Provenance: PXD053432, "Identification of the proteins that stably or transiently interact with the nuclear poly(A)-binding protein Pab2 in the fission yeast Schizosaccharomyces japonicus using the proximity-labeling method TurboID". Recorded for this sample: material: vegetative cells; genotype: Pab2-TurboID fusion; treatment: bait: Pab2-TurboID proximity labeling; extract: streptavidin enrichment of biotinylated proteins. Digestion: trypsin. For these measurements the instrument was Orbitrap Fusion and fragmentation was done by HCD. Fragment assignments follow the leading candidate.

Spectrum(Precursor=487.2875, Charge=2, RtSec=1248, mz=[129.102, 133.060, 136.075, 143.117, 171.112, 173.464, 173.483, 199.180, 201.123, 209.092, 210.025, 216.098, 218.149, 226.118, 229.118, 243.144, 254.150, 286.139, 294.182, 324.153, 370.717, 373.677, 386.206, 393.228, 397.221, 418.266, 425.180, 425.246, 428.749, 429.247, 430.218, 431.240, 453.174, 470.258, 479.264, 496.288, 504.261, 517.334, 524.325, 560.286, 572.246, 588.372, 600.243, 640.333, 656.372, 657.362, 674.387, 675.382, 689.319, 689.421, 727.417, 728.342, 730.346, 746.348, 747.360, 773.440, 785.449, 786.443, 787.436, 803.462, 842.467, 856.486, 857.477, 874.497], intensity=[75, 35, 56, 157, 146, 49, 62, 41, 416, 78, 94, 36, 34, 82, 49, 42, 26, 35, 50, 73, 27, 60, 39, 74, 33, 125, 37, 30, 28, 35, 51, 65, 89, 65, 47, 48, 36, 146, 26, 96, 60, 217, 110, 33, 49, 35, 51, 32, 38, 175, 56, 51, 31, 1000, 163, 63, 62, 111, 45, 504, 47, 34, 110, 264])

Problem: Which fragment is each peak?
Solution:
129.10  y1-H2O
143.12  a2
171.11  b2
201.12  y2-NH3
216.10  internal NT
218.15  y2
386.21  b4
393.23  y8-H2O^2
418.27  y4
428.75  y9-H2O^2
517.33  y5
588.37  y6
689.42  y7
785.45  y8-H2O
786.44  y8-NH3
803.46  y8
856.49  y9-H2O
857.48  y9-NH3
874.50  y9

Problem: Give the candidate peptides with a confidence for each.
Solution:
* VANTAVSLAK - 99%
Likely co-fragmented peptide: DLGEEHFK, charge 2, m/z 487.73; its peaks: b2 229.12, b3 286.14, y2 294.18, y3 431.24, y4 560.29, y6 746.35